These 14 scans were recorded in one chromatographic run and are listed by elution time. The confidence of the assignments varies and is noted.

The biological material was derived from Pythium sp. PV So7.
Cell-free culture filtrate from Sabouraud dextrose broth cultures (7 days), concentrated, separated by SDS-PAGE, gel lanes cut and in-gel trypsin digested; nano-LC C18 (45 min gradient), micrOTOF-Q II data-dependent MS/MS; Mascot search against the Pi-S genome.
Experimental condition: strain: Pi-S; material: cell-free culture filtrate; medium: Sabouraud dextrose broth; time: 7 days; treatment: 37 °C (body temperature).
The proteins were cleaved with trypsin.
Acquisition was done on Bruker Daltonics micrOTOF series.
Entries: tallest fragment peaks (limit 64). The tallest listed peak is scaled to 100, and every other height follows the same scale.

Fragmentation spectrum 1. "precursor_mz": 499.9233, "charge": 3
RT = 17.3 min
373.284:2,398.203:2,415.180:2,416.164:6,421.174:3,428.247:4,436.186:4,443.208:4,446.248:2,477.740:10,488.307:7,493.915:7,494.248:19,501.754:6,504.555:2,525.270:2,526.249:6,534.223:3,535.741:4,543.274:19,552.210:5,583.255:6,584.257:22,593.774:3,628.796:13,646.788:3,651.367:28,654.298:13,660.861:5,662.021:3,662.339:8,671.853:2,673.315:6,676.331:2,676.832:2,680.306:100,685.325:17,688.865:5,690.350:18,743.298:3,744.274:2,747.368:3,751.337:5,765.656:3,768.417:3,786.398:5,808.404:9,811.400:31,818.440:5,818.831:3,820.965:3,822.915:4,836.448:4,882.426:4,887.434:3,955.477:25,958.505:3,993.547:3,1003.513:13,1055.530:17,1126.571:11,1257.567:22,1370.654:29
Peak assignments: none
Matches: none found

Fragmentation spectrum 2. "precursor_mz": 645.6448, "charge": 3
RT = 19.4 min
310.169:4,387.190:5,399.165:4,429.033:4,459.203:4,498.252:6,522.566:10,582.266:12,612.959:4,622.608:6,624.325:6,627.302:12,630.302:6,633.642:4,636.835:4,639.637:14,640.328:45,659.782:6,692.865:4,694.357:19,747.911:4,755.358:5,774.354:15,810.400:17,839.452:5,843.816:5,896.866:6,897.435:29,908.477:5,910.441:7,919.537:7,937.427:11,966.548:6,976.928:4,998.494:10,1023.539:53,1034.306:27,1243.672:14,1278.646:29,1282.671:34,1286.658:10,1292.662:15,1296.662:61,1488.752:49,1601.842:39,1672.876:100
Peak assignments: 498.25: b4+ | 624.33: y5+ | 639.64: p-H2O+++ | 774.35: b6+ | 810.40: y7+ | 897.44: y8+ | 937.43: b7+ | 998.49: y9+
Matches:
1. FNHVEFYTSDATNVYK (90%)
Mass error: +14.4 ppm | Backbone bonds with an ion: 6 of 15 | Source protein: 4-hydroxyphenylpyruvate dioxygenase (P43SY_003425, A0AAD5LL67)

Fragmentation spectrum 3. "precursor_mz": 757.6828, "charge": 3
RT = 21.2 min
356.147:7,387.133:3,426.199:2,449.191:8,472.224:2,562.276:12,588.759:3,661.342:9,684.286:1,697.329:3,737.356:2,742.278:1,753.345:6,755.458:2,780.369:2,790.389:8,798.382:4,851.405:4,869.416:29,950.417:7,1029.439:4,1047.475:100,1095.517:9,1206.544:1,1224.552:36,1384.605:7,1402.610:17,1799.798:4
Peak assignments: 356.15: int PEE | 387.13: int EPC(cam) | 449.19: y3+ | 472.22: b4+ | 562.28: y4+ | 588.76: y9++ | 661.34: y5+ | 697.33: b7+ | 780.37: b8-H2O+ | 790.39: y6+ | 798.38: b8+ | 851.41: b9-H2O+ | 869.42: b9+ | 950.42: y7+ | 1047.48: y8+ | 1095.52: b11+ | 1206.54: b12-H2O+ | 1224.55: b12+ | 1384.61: y11-H2O+ | 1402.61: y11+ | 1799.80: y16+
Matches:
1. C(pyrocam)SLKPGATAPEEPC(cam)EVIC(cam)NR (70%)

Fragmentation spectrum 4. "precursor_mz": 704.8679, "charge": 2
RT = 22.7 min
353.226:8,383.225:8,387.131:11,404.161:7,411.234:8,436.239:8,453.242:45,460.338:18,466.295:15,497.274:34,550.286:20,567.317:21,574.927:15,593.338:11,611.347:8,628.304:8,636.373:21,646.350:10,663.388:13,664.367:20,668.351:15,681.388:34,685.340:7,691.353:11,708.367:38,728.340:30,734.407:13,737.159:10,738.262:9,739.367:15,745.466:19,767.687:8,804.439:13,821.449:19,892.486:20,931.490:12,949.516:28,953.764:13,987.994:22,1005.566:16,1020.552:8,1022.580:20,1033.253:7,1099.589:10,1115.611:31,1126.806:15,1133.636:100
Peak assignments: 383.23: int PLAT | 387.13: y3-NH3+ | 404.16: y3+ | 453.24: int PNLQ | 466.30: b5+ | 497.27: int PLATN | 663.39: b7-H2O+ | 664.37: b7-NH3+ | 681.39: b7+ | 728.34: y6+ | 892.49: b9+ | 1005.57: b10+ | 1115.61: b11-H2O+ | 1133.64: b11+
Matches:
1. LAPLATNPNLQPC(cam) (75%)

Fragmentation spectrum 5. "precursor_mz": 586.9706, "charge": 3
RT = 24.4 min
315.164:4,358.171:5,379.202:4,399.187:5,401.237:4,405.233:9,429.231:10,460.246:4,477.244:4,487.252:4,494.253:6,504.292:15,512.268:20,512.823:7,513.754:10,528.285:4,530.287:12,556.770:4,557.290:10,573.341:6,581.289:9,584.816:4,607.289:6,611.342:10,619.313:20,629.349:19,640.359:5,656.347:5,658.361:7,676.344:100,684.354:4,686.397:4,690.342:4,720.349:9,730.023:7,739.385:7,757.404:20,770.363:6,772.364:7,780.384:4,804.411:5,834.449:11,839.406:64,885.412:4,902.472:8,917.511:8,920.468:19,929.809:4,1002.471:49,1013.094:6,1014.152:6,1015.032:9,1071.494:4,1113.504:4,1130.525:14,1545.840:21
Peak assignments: 401.24: b4+ | 405.23: y3+ | 429.23: int VLSE | 504.29: y4+ | 512.27: b5-H2O+ | 530.29: b5+ | 556.77: y9-H2O++ | 581.29: p-NH3+++ | 611.34: b6-H2O+ | 619.31: y5+ | 629.35: b6+ | 676.34: y6+ | 739.39: b7-H2O+ | 757.40: b7+ | 839.41: y7+ | 902.47: b8-H2O+ | 920.47: b8+ | 1002.47: y8+ | 1113.50: y9-NH3+ | 1130.53: y9+
Matches:
1. TVLSEVQYYGDVVMR (99%)
Mass error: +13.7 ppm | Backbone bonds with an ion: 9 of 14 | Source protein: 4-hydroxyphenylpyruvate dioxygenase (P43SY_003425, A0AAD5LL67)

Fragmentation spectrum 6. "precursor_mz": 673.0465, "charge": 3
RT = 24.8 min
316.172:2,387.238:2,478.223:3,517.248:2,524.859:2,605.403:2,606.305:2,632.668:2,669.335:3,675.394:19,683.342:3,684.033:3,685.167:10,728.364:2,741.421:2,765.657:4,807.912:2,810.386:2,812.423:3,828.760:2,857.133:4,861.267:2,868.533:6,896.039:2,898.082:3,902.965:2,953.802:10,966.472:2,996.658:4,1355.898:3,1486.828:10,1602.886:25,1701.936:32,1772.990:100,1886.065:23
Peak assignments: 316.17: b3+ | 868.53: y8+ | 996.66: y9+ | 1602.89: y14+ | 1701.94: y15+ | 1772.99: y16+ | 1886.07: y17+
Matches:
1. MLAVD(cam)YDGVKPDILILGK (15%)
2. MLAVDYD(cam)GVKPDILILGK (15%)

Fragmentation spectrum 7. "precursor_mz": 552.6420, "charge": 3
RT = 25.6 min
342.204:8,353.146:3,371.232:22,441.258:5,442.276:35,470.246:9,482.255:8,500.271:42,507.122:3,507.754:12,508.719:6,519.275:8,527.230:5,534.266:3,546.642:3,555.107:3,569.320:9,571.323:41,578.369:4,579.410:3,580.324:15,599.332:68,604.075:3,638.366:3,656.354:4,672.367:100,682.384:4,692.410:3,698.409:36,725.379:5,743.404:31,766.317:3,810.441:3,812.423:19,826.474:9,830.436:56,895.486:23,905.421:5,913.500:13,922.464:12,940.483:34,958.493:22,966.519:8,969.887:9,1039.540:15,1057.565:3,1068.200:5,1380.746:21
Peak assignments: 342.20: int LEV | 371.23: b3+ | 442.28: y4+ | 482.26: b4-H2O+ | 500.27: b4+ | 571.32: y5+ | 599.33: b5+ | 672.37: y6+ | 698.41: b6+ | 743.40: y7+ | 812.42: y8-H2O+ | 826.47: b7+ | 830.44: y8+ | 895.49: b8-H2O+ | 913.50: b8+ | 940.48: y9-H2O+ | 958.49: y9+ | 966.52: b9-H2O+ | 1039.54: y10-H2O+ | 1057.57: y10+ | 1380.75: y13-H2O+
Matches:
1. (cam)-SILEVVQSATEAPVR (70%)

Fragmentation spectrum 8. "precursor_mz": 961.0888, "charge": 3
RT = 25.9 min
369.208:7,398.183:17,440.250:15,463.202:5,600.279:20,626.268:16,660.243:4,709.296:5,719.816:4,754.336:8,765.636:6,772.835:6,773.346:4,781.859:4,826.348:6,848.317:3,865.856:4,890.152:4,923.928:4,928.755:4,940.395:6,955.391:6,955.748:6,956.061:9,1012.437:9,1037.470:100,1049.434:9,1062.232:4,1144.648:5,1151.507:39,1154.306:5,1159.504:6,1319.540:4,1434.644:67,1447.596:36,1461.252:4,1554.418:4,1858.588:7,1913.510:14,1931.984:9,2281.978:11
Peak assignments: 369.21: b4+ | 398.18: int PWN | 463.20: y3+ | 600.28: b6+ | 626.27: y4+ | 709.30: y10-NH3++ | 754.34: y5+ | 773.35: y11-NH3++ | 781.86: y11++ | 940.40: y6+ | 955.39: p-NH3+++ | 1012.44: b10+ | 1037.47: y7+ | 1151.51: y8+ | 1159.50: b11+ | 1319.54: b12+ | 1434.64: y10+ | 1447.60: b13+ | 2281.98: y17+
Matches:
1. TGPLGC(pam)PEGEFC(cam)QPWNPWQYQC(cam)R (55%)

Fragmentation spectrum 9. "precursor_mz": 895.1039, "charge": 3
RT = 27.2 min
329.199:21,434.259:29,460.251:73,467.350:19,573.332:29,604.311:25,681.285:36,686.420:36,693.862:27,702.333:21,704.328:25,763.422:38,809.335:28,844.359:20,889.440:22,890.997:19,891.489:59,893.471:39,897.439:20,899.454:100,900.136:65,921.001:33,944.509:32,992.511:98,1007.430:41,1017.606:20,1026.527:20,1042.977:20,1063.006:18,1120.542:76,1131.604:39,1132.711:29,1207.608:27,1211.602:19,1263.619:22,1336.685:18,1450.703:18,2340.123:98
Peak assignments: none
Matches: not identified

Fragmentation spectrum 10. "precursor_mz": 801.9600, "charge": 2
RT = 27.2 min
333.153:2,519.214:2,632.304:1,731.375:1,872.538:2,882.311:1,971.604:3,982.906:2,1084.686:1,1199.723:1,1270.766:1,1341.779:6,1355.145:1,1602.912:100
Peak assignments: 333.15: b3+ | 519.21: b5+ | 632.30: b6+ | 731.38: b7+ | 872.54: y7+ | 971.60: y8+ | 1084.69: y9+ | 1199.72: y10+ | 1270.77: y11+ | 1341.78: y12+
Matches:
1. (cam)-GFAADIVKLEEILK (35%)

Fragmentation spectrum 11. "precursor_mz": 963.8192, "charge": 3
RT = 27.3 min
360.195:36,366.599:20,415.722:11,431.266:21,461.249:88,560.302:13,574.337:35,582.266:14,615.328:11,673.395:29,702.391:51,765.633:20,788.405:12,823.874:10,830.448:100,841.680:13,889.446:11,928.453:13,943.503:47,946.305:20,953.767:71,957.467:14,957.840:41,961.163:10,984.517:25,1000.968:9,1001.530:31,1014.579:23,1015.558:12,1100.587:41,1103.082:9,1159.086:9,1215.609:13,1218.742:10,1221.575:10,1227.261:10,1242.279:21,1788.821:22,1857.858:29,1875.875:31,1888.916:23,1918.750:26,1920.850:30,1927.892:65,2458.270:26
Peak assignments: none
Matches: not identified

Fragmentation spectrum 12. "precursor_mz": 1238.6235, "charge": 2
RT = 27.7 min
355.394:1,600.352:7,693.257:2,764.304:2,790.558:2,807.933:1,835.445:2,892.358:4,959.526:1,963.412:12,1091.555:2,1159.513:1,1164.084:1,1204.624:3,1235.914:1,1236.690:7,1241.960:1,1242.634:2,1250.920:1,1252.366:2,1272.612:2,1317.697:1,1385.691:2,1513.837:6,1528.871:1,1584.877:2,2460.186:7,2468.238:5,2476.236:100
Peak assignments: 600.35: y5+ | 693.26: b5+ | 764.30: b6+ | 892.36: b7+ | 963.41: b8+ | 1091.56: y9+ | 1159.51: b10+ | 1204.62: y10+ | 1272.61: b11+ | 1317.70: y11+ | 1385.69: b12+ | 1513.84: y13+ | 1584.88: y14+ | 2476.24: p+
Matches:
1. (cam)-YGWNDAQAPVIIQSFEPTNLR (35%)

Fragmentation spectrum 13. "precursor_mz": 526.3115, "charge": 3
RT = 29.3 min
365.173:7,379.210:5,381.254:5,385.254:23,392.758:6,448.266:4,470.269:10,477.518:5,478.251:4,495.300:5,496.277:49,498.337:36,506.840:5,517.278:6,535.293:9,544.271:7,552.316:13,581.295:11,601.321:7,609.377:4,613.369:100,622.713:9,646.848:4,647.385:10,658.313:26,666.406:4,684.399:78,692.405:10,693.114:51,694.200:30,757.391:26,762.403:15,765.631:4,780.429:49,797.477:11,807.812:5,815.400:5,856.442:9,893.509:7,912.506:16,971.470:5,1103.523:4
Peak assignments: 385.25: y3+ | 495.30: b4+ | 496.28: int PIGLD | 498.34: y4+ | 535.29: b5-NH3+ | 552.32: b5+ | 613.37: y5+ | 647.39: b6-H2O+ | 666.41: y6-H2O+ | 684.40: y6+ | 762.40: b7-H2O+ | 780.43: b7+ | 797.48: y7+ | 893.51: b8+ | 912.51: y8+
Matches:
1. (cam)-QVPIGLDLADILPR (70%)

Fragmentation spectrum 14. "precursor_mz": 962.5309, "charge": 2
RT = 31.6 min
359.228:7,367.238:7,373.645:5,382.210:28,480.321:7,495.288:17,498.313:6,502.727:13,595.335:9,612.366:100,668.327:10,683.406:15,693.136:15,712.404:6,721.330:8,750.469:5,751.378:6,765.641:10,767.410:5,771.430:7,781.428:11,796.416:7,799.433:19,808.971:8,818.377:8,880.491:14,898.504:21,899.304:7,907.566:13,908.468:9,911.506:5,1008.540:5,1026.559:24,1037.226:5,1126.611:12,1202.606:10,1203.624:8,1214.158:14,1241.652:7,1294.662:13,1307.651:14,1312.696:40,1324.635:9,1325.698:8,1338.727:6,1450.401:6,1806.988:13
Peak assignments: none
Matches: unidentified